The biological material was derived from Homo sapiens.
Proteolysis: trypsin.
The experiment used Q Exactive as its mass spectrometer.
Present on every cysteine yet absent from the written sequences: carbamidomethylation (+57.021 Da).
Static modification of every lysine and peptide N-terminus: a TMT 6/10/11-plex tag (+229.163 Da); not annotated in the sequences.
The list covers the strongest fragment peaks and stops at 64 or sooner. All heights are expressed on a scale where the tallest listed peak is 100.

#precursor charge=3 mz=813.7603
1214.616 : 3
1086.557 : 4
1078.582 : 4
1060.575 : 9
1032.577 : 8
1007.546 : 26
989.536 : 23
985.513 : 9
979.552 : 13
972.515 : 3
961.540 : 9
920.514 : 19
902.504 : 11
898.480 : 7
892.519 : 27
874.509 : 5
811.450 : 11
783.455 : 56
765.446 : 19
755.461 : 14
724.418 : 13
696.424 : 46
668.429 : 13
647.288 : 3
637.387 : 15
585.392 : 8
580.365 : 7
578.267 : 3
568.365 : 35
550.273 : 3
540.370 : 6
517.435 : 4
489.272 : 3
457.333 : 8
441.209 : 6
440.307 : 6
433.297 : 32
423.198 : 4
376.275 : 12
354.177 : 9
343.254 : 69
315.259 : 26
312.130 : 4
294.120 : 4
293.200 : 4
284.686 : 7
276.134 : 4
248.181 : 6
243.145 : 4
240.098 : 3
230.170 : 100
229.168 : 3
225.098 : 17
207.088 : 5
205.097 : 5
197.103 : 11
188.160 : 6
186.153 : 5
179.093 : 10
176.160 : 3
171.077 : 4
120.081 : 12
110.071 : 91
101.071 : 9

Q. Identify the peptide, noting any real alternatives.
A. {"LPQQSHSAFGATSSSSGFGK": "very strong, 99%"}

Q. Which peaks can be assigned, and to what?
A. 101.071 is immonium Q, 110.071 is immonium H, 120.081 is immonium F, 197.103 is int. SH-CO, 205.097 is int. FG, 207.088 is int. SH-H2O, 225.098 is int. SH, 230.170 is intact tag, 276.134 is int. AFG, 294.120 is int. SHS-H2O, 312.130 is int. SHS, 315.259 is a1+, 343.254 is b1+, 354.177 is int. PQQ, 376.275 is y1+, 433.297 is y2+, 440.307 is b2+, 441.209 is int. PQQS, 540.370 is a3+, 568.365 is b3+, 578.267 is int. PQQSH, 580.365 is y3+, 637.387 is y4+, 668.429 is a4+, 696.424 is b4+, 724.418 is y5+, 755.461 is a5+, 765.446 is b5-H2O+, 783.455 is b5+, 811.450 is y6+, 892.519 is a6+, 898.480 is y7+, 902.504 is b6-H2O+, 920.514 is b6+, 979.552 is a7+, 985.513 is y8+, 989.536 is b7-H2O+, 1007.546 is b7+, 1060.575 is b8-H2O+, 1078.582 is b8+, 1086.557 is y9+, 1214.616 is y11+